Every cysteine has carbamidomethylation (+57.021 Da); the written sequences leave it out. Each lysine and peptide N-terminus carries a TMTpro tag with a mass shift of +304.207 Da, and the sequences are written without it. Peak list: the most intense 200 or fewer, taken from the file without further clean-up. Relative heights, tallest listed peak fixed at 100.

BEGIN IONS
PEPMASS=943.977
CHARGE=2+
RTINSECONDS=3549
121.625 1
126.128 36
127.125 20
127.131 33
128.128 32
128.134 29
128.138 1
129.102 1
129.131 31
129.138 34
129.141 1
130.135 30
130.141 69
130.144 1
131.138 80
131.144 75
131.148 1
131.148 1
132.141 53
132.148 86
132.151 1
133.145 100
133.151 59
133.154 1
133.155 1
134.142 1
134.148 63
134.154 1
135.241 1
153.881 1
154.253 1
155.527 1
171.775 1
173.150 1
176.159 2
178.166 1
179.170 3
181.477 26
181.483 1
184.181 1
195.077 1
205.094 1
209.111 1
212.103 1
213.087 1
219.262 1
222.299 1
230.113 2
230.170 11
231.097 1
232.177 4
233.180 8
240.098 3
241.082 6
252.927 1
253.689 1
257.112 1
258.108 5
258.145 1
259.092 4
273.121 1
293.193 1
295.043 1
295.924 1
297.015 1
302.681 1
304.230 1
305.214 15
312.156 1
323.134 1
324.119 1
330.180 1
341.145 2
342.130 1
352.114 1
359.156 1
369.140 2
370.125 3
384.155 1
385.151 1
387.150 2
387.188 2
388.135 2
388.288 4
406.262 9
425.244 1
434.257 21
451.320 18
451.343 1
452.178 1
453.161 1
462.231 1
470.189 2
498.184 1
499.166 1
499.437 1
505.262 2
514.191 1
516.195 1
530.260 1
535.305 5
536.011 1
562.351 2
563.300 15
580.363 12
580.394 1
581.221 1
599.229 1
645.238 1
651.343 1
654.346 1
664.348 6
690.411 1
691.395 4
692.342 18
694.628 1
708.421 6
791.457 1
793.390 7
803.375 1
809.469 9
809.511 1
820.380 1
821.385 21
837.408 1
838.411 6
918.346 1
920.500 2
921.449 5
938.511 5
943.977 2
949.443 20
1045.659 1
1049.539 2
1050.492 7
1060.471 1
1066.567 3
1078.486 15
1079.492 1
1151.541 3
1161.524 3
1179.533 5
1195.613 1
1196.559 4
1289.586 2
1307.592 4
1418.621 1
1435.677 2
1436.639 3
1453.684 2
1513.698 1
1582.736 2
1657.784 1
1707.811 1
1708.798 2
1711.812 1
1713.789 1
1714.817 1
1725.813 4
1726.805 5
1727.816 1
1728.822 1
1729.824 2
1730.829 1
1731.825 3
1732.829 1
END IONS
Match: EEEEQETQEK
Confidence in the match: 99%
Formula: C66[13C]14H129N15[15N]4O32
Cleavages seen: 9 of 9
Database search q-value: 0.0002
Neutral mass: 1885.939 Da
Residues the ladder does not order: none
What each peak is:
| m/z | ion |
|---|---|
| 126.128 | reporter |
| 127.125 | reporter |
| 127.131 | reporter |
| 128.128 | reporter |
| 128.134 | reporter |
| 128.138 | reporter |
| 129.131 | reporter |
| 129.138 | reporter |
| 129.141 | reporter |
| 130.135 | reporter |
| 130.141 | reporter |
| 130.144 | reporter |
| 131.138 | reporter |
| 131.144 | reporter |
| 131.148 | reporter |
| 131.148 | reporter |
| 132.141 | reporter |
| 132.148 | reporter |
| 132.151 | reporter |
| 133.145 | reporter |
| 133.151 | reporter |
| 133.154 | reporter |
| 133.155 | reporter |
| 134.142 | reporter |
| 134.148 | reporter |
| 134.154 | reporter |
| 212.103 | internal TQ-H2O |
| 213.087 | internal ET-H2O |
| 230.113 | internal TQ |
| 231.097 | internal ET |
| 240.098 | internal EQ-H2O |
| 241.082 | internal EE-H2O |
| 258.108 | internal EQ |
| 259.092 | internal EE |
| 305.214 | whole tag |
| 341.145 | internal QET-H2O |
| 359.156 | internal QET |
| 369.140 | internal EEQ-H2O |
| 370.125 | internal EEE-H2O |
| 387.150 | internal EEQ |
| 388.135 | internal EEE |
| 406.262 | a1 |
| 434.257 | b1 |
| 451.320 | y1 |
| 516.195 | internal EEEQ |
| 535.305 | a2 |
| 562.351 | y2-H2O |
| 563.300 | b2 |
| 580.363 | y2 |
| 664.348 | a3 |
| 690.411 | y3-H2O |
| 691.395 | y3-NH3 |
| 692.342 | b3 |
| 708.421 | y3 |
| 791.457 | y4-H2O |
| 793.390 | a4 |
| 803.375 | b4-H2O |
| 809.469 | y4 |
| 821.385 | b4 |
| 920.500 | y5-H2O |
| 921.449 | a5 |
| 938.511 | y5 |
| 943.977 | parent^2 |
| 949.443 | b5 |
| 1049.539 | y6-NH3 |
| 1050.492 | a6 |
| 1060.471 | b6-H2O |
| 1066.567 | y6 |
| 1078.486 | b6 |
| 1079.492 | b6 13C |
| 1151.541 | a7 |
| 1161.524 | b7-H2O |
| 1179.533 | b7 |
| 1195.613 | y7 |
| 1289.586 | b8-H2O |
| 1307.592 | b8 |
| 1418.621 | b9-H2O |
| 1435.677 | y9-H2O |
| 1436.639 | b9 |

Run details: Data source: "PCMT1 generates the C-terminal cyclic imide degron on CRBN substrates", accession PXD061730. The study's record names Homo sapiens and Mus musculus. Experimental condition: run type: fraction series; material: hippocampus; tmt channels: wild type and Crbn knockout mice (4 each); fraction: 4. Peptides were produced with trypsin as the protease. Data were collected with HCD fragmentation on Orbitrap Eclipse.